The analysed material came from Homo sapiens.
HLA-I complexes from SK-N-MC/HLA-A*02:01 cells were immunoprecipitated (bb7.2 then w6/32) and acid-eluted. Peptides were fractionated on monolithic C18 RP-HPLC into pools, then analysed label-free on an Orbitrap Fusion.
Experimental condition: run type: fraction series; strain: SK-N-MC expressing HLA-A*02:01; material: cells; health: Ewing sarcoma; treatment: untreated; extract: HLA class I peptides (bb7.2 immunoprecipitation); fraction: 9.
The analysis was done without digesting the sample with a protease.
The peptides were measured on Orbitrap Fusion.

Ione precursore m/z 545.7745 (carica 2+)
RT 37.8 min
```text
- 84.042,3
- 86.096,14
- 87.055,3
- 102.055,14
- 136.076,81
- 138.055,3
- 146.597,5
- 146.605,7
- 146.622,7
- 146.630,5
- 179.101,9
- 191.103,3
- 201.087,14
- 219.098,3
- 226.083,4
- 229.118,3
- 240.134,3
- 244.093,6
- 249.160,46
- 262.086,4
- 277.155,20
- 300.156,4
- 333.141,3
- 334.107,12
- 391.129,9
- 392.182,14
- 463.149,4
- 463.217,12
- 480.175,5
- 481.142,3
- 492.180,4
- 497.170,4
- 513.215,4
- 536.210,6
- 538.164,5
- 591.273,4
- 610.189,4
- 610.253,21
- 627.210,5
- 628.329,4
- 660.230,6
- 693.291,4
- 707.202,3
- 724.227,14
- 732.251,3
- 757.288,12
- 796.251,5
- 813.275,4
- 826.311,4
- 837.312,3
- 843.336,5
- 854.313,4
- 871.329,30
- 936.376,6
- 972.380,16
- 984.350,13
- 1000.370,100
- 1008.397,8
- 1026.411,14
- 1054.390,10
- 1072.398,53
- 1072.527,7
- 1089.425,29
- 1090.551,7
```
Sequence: GTVELQGSQTA
P(correct): 0.90
Modifications: none
Mass error: +3.9 ppm
Intensity explained: 7%
Cleavages seen: 3 of 10
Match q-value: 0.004
Source protein: Plakophilin-4 (PKP4, Q99569)
Position in protein: 431-441
Protein's organism: Homo sapiens
Precursor neutral mass: 1089.534 Da
Peak annotations: 86.096 (L/I immonium), 102.055 (E immonium), 191.103 (y2), 240.134 (b3-H2O), 463.217 (y5), 591.273 (y6), 628.329 (b6)